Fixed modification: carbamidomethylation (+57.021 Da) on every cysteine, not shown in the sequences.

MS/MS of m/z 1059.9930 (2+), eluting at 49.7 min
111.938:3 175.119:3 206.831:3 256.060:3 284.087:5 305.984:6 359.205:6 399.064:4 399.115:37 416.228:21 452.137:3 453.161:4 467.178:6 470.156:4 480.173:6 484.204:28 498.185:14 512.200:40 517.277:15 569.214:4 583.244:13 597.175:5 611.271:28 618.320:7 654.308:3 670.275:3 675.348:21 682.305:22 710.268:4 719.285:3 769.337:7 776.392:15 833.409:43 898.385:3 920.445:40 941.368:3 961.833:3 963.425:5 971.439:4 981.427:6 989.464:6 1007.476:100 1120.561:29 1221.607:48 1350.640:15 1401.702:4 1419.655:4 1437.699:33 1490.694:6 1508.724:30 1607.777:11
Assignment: N[Ammonia-loss]GEDIVASETISSGTGTTGPSR [likely]
Labelled peaks:
mz,ion
175.119,y(1) +R
359.205,y(3) +PS
416.228,y(4) +G
517.277,y(5) +T
618.320,y(6) +T
675.348,y(7) +G
776.392,y(8) +T
833.409,y(9) +G
920.445,y(10) +S
1007.476,y(11) +S
1120.561,y(12) +I
1221.607,y(13) +T
1350.640,y(14) +E
1437.699,y(15) +S
1508.724,y(16) +A
1607.777,y(17) +V
284.087,b(3) +N[Ammonia-loss]GE
399.115,b(4) +D
512.200,b(5) +I
611.271,b(6) +V
682.305,b(7) +A
769.337,b(8) +S
898.385,b(9) +E
989.464,y(11)-H2O
1419.655,y(15)-H2O
1490.694,y(16)-H2O
981.427,b(10)-H2O
484.204,a(5)
654.308,a(7)

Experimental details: The sample originates from Clostridioides difficile 630. Conditions of this sample: strain: 630; material: spores; extract: total spore proteins, urea 8 M. Proteins were proteolysed with trypsin. MS/MS on Q Exactive HF, fragmentation by HCD.